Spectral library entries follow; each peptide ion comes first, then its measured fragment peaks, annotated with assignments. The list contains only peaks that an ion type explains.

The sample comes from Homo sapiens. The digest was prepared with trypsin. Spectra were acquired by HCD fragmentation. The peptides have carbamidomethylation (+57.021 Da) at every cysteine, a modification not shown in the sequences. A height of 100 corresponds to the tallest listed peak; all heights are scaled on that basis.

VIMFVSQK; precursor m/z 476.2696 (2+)
120.081 16 immonium F
129.102 21 y_1-H2O
130.086 9 y_1-NH3
147.113 26 y_1
185.165 100 a_2
187.107 4 int VS
198.087 5 int SQ-H2O
213.160 29 b_2
216.098 13 int SQ
217.137 32 int IM-CO
219.149 7 int FV-CO
245.133 7 int IM
247.144 6 int FV
251.121 24 int MF-CO
257.161 7 y_2-H2O
258.144 20 y_2-NH3
275.171 13 y_2
279.116 28 int MF
315.165 3 int VSQ
344.197 3 b_3
345.176 6 y_3-NH3
362.203 58 y_3
378.184 16 int MFV
392.200 4 int IMF
443.260 3 y_4-H2O
461.271 26 y_4
465.216 4 int MFVS
608.339 35 y_5
739.380 73 y_6
852.466 9 y_7
Estimated confidence: very high

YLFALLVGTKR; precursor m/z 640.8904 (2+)
120.081 11 immonium F
136.076 46 immonium Y
175.119 14 y_1
191.117 4 int FA-CO
219.113 9 int FA
249.160 85 a_2
261.159 4 int LF
277.154 60 b_2
332.197 16 int LFA
393.763 7 y_7²⁺
404.260 5 y_3
424.223 22 b_3
429.282 8 y_8²⁺
444.258 2 y_4-NH3
445.279 7 int LFAL
461.282 49 y_4
467.265 9 a_4
495.260 20 b_4
502.816 49 y_9²⁺
559.359 14 y_10²⁺
560.352 58 y_5
580.346 5 a_5
608.345 10 b_5
673.435 77 y_6
721.427 5 b_6
786.519 56 y_7
857.555 58 y_8
987.593 2 y_9-NH3
1004.626 100 y_9
1117.711 4 y_10
Estimated confidence: very high

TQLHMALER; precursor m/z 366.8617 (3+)
110.071 34 immonium H
158.091 5 y_1-NH3
175.118 33 y_1
185.129 5 int AL
223.153 9 int LH-CO
251.149 25 int LH
304.160 9 y_2
378.693 66 y_6²⁺
417.243 15 y_3
435.235 10 y_7²⁺
488.282 73 y_4
490.262 11 y_8-H2O²⁺
490.755 44 y_8-NH3²⁺
619.321 100 y_5
756.383 28 y_6
Estimated confidence: very high

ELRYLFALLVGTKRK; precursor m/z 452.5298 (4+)
120.081 100 immonium F
129.102 8 y_1-H2O
136.076 14 immonium Y
157.134 17 int AL-CO
185.129 19 int AL
191.117 9 b_3-H2O²⁺
199.180 16 int LL-CO
219.112 17 int FA
227.175 13 int LL
286.186 5 y_2-NH3
295.192 9 y_5²⁺
298.212 12 int ALL
332.196 13 int LFA
344.726 35 y_6²⁺
381.224 31 b_3-H2O
401.269 49 y_7²⁺
448.805 11 y_8-H2O²⁺
457.810 57 y_8²⁺
484.326 4 y_9-H2O²⁺
493.329 83 y_9²⁺
532.355 4 y_4
544.288 88 b_4-H2O
562.295 12 b_4
566.862 43 y_10²⁺
589.377 73 y_5
647.384 9 a_5
657.371 88 b_5-H2O
675.384 24 b_5
688.445 62 y_6
801.533 23 y_7
804.435 24 b_6-H2O
822.449 5 b_6
875.479 5 b_7-H2O
914.619 4 y_8
Estimated confidence: very high